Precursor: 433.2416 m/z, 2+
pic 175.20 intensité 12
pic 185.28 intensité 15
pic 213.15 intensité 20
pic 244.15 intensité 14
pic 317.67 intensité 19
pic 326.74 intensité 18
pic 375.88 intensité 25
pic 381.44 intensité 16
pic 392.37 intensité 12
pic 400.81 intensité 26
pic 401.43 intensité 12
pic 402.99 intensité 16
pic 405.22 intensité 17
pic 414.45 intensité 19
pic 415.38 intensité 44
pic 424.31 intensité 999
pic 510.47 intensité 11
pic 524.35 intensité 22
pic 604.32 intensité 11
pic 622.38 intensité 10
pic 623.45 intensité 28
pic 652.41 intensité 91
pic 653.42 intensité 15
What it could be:
- ELLEHPK (0.98)
Mods: none | Formula: C39H64N10O12 | Mass error: -2.2 ppm | Matched intensity: 70% | Bond coverage: 1 of 6 | Neutral mass: 864.469 Da
Peak annotations: precursor-H2O 2+ at 424.31 | y5 at 623.45

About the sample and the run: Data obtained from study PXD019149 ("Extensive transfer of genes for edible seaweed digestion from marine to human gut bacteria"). Organism: Bacteroides thetaiotaomicron. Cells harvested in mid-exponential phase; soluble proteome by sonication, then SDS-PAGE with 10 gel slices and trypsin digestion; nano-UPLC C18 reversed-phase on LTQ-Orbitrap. Conditions of this sample: strain: 3731. The peptides come from proteins digested with trypsin. Fragment spectra were generated by CID and measured on LTQ Orbitrap Classic. Low-resolution MS/MS; allow 0.5 m/z on fragment masses.